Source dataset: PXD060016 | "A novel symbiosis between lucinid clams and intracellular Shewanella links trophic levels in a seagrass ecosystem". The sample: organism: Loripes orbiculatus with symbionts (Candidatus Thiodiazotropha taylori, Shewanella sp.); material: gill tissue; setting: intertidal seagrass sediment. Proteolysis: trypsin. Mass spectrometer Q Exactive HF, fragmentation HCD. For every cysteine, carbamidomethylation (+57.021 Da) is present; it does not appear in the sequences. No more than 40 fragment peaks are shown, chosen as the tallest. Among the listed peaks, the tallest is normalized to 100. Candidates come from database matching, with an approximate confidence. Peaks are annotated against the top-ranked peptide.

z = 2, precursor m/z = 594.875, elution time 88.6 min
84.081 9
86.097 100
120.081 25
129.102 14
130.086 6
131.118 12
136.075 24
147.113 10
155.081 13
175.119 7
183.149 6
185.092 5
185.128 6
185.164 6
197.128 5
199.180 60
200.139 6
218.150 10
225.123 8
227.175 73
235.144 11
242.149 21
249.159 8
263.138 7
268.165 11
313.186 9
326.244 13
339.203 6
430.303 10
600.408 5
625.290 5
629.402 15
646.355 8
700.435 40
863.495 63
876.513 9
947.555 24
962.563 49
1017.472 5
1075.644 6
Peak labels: immonium L/I (86.097); b2 (227.175); y8 (863.495); a2 (199.180); y9 (962.563); y7 (700.435); immonium Y (136.075); y6 (629.402); y1-H2O (129.102); b3 (326.244); internal VY-CO (235.144); y2 (218.150); y1 (147.113); y4 (430.303); immonium K-NH3 (84.081); internal VY (263.138); y1-NH3 (130.086); y10 (1075.644); y2-H2O (200.139)
First choice: LLVYAAQLVAK 99%
Modified residues: none
Elemental formula: C57H97N13O14
Share of listed intensity explained: 72%
Backbone bonds with an ion: 8 of 10
Observed mass: 1187.735 Da
Probably mixed in: LQAFEGIVIAK, charge 2, m/z 594.85; its peaks: b2 (242.149); b3 (313.186); y6 (600.408); y8 (876.513); y9 (947.555)